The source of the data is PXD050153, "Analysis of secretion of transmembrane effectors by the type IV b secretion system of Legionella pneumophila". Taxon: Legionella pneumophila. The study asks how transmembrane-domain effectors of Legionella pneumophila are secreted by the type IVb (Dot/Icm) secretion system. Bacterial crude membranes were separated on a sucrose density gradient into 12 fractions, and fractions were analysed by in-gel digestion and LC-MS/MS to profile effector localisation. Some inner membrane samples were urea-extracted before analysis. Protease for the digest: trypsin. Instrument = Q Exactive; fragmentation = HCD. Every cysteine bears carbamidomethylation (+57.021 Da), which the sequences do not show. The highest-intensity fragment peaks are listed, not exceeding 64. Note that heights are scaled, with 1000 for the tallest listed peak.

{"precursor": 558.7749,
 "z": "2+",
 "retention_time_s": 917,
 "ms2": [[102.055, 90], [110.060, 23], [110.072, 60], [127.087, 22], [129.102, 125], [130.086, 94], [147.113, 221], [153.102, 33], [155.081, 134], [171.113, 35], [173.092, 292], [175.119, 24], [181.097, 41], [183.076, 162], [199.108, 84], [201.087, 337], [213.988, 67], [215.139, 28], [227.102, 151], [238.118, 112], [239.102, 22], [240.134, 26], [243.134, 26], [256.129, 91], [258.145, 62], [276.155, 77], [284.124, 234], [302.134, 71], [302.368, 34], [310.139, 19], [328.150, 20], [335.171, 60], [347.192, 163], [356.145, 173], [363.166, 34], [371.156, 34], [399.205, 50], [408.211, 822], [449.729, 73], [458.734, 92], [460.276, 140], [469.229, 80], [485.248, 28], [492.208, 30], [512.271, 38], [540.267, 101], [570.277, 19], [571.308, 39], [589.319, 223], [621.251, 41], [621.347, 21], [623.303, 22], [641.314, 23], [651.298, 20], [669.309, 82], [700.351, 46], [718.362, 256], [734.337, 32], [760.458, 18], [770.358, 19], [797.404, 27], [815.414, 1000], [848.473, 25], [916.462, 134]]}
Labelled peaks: {"815.414": "y(7)", "408.211": "y(7)^2+", "201.087": "b(2)", "173.092": "a(2)", "718.362": "y(6)", "284.124": "b(3)-H2O", "589.319": "y(5)", "147.113": "y(1)", "356.145": "int PEE", "347.192": "y(3)", "183.076": "b(2)-H2O", "227.102": "int PE", "460.276": "y(4)", "916.462": "y(8)", "129.102": "y(1)-H2O", "540.267": "int PEELA", "130.086": "y(1)-NH3", "458.734": "y(8)^2+", "102.055": "a(1)", "199.108": "int TP", "669.309": "int PEELAE", "469.229": "int PEEL", "276.155": "y(2)", "449.729": "y(8)-H2O^2+", "302.134": "b(3)", "258.145": "y(2)-H2O", "399.205": "y(7)-H2O^2+", "700.351": "y(6)-H2O", "181.097": "int TP-H2O", "571.308": "y(5)-H2O", "171.113": "int TP-CO", "215.139": "int EL-CO", "485.248": "y(9)-H2O^2+", "797.404": "y(7)-H2O", "243.134": "int EL", "328.150": "int TPE", "310.139": "int TPE-H2O", "770.358": "b(7)"}
Suggested sequence: EATPEELAEK - near certain
PTMs: none; Precursor mass error: +0.5 ppm; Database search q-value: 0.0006; Observed mass: 1115.535 Da